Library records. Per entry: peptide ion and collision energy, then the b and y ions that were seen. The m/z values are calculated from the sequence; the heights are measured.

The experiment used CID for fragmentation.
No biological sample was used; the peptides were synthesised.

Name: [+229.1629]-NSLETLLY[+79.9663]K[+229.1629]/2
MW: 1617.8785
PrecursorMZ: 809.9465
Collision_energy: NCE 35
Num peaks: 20
344.213 150 b1+
376.276 719 y1+
431.245 170 b2+
473.764 959 y5++
538.286 30 y6++
544.329 230 b3+
594.828 10 y7++
619.305 340 y2+
638.344 60 y8++
673.372 450 b4+
732.389 999 y3+
774.419 370 b5+
845.474 310 y4+
887.504 440 b6+
946.521 480 y5+
1000.588 280 b7+
1075.564 150 y6+
1188.648 120 y7+
1243.617 300 b8+
1275.680 220 y8+

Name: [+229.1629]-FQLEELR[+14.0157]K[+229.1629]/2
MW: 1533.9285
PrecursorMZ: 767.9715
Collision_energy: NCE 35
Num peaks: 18
376.276 689 y1+
377.239 509 b1+
459.285 50 y5++
505.297 440 b2+
515.827 70 y6++
546.393 80 y2+
579.856 30 y7++
580.337 300 b7++
618.381 260 b3+
659.477 879 y3+
747.424 829 b4+
788.519 230 y4+
876.466 999 b5+
917.562 210 y5+
989.551 130 b6+
1030.646 200 y6+
1158.704 190 y7+
1159.667 480 b7+

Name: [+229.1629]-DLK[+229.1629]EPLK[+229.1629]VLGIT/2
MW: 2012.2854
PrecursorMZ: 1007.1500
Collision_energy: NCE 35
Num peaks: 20
345.197 40 b1+
458.281 20 b2+
756.492 330 b7++
778.513 30 y10++
806.026 519 b8++
815.539 100 b3+
835.055 639 y11++
859.581 50 y6+
862.568 549 b9++
891.079 999 b10++
944.582 240 b4+
947.621 999 b11++
972.665 10 y7+
1041.635 10 b5+
1069.718 180 y8+
1154.719 50 b6+
1198.761 40 y9+
1511.976 20 b7+
1556.019 20 y10+
1669.103 30 y11+

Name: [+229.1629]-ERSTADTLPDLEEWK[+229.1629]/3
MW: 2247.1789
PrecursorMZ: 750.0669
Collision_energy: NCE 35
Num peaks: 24
376.276 264 y1+
445.232 646 b6++
495.756 147 b7++
552.298 411 b8++
562.355 411 y2+
573.306 264 y7++
600.825 29 b9++
629.848 29 y8++
658.338 999 b10++
691.398 294 y3+
714.880 323 b11++
737.885 29 y10++
779.402 294 b12++
820.440 176 y4+
843.923 470 b13++
889.458 88 b6+
933.524 294 y5+
936.962 118 b14++
945.494 59 y14++
990.505 59 b7+
1048.551 88 y6+
1103.589 264 b8+
1145.604 264 y7+
1359.736 147 y9+

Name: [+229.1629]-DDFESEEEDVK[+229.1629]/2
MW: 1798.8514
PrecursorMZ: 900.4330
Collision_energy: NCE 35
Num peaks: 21
345.197 140 b1+
376.276 250 y1+
460.224 519 b2+
475.344 969 y2+
489.253 20 y6++
590.371 170 y3+
607.292 120 b3+
719.414 140 y4+
736.335 350 b4+
823.367 160 b5+
848.456 150 y5+
952.410 160 b6+
977.499 60 y6+
1064.531 310 y7+
1081.452 160 b7+
1193.573 90 y8+
1210.495 160 b8+
1325.522 999 b9+
1340.642 390 y9+
1424.590 170 b10+
1455.669 140 y10+

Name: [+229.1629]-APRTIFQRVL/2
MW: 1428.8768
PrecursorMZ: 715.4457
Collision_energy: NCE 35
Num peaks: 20
231.170 11 y2+
301.207 161 b1+
387.271 32 y3+
398.260 11 b2+
458.284 21 b6++
515.330 32 y4+
516.819 11 y8++
522.314 86 b7++
554.361 64 b3+
565.346 226 y9++
600.364 999 b8++
649.898 344 b9++
655.409 32 b4+
662.398 54 y5+
768.493 32 b5+
775.482 75 y6+
876.530 161 y7+
915.561 43 b6+
1043.620 97 b7+
1129.684 43 y9+

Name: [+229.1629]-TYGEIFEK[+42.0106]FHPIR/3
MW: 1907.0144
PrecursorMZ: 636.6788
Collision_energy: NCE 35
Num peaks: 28
261.661 80 y4++
288.203 50 y2+
331.218 30 b1+
335.195 60 y5++
385.256 999 y3+
420.248 150 y6++
484.769 70 y7++
494.281 30 b2+
522.315 559 y4+
551.303 20 b3+
558.303 270 y8++
614.846 230 y9++
620.327 140 b8++
669.383 380 y5+
679.367 30 y10++
680.345 430 b4+
762.390 799 b10++
789.409 40 y12++
793.429 519 b5+
810.917 80 b11++
839.489 290 y6+
867.459 250 b12++
940.498 170 b6+
968.531 170 y7+
1069.540 140 b7+
1115.600 120 y8+
1239.646 100 b8+
1386.714 150 b9+

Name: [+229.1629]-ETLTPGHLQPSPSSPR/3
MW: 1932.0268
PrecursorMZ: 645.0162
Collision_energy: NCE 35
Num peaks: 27
272.172 10 y2+
359.213 20 b1+
364.190 20 y7++
446.236 10 y4+
460.260 90 b2+
483.266 410 b7++
484.762 10 y9++
539.808 450 b8++
543.289 60 y5+
553.291 50 y10++
573.345 60 b3+
581.802 40 y11++
603.838 779 b9++
630.321 220 y6+
674.392 260 b4+
680.852 20 y13++
695.880 30 b11++
727.373 999 y7+
737.394 10 y14++
771.445 10 b5+
787.918 10 y15++
828.466 170 b6+
831.438 20 b14++
855.432 250 y8+
965.525 50 b7+
968.516 130 y9+
1078.609 20 b8+